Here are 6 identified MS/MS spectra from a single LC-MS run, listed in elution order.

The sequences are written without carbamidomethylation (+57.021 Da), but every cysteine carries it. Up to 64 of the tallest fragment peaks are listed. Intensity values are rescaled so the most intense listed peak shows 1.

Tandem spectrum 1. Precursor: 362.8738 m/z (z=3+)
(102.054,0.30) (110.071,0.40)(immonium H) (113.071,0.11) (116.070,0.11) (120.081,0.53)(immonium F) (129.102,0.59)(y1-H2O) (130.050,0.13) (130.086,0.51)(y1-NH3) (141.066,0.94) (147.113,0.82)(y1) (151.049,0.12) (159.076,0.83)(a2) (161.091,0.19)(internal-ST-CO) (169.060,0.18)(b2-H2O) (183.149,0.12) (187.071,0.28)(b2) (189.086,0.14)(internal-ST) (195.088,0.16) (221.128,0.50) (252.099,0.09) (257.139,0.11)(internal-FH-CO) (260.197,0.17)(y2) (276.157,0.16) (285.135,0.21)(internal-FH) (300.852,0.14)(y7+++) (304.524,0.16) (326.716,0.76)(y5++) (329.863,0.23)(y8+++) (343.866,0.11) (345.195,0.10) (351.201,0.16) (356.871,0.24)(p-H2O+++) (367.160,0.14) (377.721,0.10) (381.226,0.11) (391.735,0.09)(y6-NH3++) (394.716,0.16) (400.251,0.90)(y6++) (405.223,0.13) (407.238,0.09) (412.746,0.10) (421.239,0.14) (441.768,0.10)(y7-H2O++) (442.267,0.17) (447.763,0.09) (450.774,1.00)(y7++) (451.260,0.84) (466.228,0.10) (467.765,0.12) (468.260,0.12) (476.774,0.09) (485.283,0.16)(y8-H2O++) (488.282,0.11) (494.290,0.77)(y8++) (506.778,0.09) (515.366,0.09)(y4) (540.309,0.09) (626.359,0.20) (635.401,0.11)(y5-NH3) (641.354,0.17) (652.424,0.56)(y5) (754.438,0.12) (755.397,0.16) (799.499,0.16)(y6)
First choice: [+42.0106]-GSTFHRVIK - near certain

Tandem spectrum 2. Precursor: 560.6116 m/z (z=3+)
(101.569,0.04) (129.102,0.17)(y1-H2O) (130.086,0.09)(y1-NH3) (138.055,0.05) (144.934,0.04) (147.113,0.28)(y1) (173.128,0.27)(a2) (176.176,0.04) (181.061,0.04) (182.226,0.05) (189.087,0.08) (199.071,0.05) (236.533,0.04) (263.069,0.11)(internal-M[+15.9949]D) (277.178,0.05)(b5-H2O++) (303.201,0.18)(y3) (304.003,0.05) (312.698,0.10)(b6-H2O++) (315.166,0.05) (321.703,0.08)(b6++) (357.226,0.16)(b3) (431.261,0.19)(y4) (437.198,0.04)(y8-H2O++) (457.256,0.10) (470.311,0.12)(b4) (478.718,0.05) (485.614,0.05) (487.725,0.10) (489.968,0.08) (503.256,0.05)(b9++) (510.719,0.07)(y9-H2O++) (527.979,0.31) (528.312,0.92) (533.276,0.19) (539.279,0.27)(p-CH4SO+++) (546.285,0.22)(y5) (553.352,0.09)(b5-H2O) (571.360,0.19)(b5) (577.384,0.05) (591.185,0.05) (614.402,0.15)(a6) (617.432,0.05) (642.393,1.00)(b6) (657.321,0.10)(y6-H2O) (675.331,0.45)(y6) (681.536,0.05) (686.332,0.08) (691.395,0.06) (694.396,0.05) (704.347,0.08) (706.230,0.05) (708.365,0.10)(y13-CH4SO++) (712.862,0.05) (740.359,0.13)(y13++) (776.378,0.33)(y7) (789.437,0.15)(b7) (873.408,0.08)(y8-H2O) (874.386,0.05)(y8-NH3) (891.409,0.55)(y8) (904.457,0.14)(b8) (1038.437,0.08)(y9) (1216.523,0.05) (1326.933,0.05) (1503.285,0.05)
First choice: SIRITAM[+15.9949]DTEDQGVK - near certain

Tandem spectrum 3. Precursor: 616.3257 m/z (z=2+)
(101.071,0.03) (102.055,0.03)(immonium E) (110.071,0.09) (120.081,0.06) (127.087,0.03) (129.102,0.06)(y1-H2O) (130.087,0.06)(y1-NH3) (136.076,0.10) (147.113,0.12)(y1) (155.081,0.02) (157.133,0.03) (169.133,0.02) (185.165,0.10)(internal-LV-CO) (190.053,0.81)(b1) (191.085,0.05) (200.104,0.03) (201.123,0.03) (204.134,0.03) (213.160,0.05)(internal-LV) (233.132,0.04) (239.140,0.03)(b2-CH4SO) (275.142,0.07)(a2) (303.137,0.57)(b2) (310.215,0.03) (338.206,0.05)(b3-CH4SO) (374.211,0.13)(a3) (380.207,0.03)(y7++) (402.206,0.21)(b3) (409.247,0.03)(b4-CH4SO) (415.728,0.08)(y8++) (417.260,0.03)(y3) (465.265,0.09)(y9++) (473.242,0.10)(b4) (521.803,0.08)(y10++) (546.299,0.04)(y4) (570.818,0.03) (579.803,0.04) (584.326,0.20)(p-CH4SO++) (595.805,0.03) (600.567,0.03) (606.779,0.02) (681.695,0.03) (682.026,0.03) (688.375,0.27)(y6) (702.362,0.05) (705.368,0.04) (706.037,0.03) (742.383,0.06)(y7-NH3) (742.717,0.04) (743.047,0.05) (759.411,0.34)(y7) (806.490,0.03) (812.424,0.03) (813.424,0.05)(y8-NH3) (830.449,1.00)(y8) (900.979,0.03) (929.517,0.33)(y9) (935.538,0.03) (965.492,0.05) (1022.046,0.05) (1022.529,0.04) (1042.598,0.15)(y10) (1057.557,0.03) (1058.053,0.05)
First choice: [+42.0106]-M[+15.9949]LVAAAAERNK - near certain

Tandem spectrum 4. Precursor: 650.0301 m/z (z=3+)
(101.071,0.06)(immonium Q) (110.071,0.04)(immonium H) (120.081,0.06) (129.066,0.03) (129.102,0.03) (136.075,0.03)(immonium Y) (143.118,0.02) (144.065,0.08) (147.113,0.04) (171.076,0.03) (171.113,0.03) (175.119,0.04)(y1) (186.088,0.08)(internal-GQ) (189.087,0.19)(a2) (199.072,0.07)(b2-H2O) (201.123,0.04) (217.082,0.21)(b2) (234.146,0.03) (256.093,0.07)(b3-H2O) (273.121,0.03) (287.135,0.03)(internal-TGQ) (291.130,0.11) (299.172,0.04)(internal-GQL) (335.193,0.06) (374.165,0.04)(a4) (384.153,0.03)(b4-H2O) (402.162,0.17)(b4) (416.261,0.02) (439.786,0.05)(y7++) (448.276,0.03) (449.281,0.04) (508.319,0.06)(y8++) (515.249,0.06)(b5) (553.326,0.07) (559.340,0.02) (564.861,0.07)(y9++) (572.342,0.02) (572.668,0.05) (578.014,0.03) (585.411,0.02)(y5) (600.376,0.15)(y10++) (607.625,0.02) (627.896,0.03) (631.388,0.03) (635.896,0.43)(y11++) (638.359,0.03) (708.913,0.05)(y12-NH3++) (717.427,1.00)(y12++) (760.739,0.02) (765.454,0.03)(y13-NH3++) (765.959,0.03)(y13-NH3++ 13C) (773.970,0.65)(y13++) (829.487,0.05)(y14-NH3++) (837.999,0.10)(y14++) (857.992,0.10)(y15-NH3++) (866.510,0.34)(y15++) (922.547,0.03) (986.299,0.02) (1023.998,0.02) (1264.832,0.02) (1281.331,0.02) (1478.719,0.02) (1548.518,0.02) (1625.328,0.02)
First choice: DTGQLYAALHHRILALR - near certain

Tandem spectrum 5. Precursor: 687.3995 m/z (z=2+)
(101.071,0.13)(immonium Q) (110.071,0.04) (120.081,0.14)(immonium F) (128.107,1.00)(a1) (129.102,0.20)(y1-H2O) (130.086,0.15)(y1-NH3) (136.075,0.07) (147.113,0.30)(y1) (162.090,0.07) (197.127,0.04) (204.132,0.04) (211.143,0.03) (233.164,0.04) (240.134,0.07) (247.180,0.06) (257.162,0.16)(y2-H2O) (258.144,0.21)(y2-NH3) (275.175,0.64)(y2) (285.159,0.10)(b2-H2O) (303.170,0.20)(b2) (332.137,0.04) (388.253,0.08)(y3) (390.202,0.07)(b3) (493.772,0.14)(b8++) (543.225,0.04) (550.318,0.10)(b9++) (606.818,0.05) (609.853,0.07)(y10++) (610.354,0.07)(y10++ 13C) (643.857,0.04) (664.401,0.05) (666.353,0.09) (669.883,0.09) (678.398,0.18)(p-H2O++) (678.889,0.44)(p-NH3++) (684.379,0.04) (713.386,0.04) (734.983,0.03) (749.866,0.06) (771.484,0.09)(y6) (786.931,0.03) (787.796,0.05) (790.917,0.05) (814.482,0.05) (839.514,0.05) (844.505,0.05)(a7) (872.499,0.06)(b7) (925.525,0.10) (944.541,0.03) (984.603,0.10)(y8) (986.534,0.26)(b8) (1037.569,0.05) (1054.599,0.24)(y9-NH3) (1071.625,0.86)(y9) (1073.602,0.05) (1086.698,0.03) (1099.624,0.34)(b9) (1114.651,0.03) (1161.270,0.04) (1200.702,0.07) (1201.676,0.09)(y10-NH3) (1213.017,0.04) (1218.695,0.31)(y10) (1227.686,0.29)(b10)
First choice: [+42.0106]-IFSNVRINLQK - near certain

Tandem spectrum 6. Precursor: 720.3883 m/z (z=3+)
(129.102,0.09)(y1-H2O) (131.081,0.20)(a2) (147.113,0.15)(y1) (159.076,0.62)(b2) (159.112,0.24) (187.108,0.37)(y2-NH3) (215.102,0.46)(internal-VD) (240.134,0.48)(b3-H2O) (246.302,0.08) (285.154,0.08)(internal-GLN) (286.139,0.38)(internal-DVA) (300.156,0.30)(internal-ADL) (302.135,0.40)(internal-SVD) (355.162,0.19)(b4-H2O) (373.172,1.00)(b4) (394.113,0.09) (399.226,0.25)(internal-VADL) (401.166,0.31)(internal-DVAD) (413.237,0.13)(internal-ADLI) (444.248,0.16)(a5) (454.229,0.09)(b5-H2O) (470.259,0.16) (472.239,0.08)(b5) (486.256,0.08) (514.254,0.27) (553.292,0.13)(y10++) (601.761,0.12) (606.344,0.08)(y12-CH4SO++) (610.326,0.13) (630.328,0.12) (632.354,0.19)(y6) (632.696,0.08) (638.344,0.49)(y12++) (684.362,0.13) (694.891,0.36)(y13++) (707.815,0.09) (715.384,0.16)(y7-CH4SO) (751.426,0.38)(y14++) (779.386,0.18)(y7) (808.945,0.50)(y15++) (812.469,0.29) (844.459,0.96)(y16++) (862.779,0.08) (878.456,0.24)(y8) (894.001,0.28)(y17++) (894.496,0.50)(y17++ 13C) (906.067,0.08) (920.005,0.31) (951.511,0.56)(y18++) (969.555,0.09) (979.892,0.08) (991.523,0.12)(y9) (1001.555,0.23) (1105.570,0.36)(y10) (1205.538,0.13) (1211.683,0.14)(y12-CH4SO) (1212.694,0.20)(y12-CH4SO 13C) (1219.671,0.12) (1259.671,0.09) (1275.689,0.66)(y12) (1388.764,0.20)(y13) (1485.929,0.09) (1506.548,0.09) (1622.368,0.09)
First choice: ASVDVADLIGLNLVM[+15.9949]SRNAGK - near certain

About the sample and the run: The sample derives from Homo sapiens. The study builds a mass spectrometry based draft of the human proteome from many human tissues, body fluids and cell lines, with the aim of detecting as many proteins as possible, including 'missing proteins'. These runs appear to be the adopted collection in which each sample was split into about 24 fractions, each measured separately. Digestion was done with trypsin. Precursors were fragmented using HCD.